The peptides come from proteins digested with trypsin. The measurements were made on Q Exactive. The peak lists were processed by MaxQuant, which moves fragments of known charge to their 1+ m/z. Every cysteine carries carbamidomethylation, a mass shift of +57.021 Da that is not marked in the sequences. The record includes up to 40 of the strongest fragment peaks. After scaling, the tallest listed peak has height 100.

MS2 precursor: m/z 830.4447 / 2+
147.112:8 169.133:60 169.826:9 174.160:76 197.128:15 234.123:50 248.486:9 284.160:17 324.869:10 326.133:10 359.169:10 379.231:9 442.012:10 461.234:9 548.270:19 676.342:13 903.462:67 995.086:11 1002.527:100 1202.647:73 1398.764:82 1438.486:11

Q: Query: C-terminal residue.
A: Arginine, written R.

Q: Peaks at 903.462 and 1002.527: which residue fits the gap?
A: Taking the difference yields 99.065, in agreement with valine (V), residue mass 99.068.

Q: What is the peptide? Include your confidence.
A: NFPVSIVNIQSTGQR
Posterior probability: 0.99
Also possible: none

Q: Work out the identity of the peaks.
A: y(5) 548.270, y(6) 676.342, y(8) 903.462, y(9) 1002.527, y(11) 1202.647, y(13) 1398.764, b(3) 359.169, a(2) 234.123, int. PV-28 169.133, int. PV 197.128, int. PVS 284.160

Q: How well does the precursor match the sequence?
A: The deviation from the calculated m/z of 830.4443 is +0.5 ppm.

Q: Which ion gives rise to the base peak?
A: Peak m/z 1002.527 -> y(9): the last 9 residues (VNIQSTGQR), charge 1+.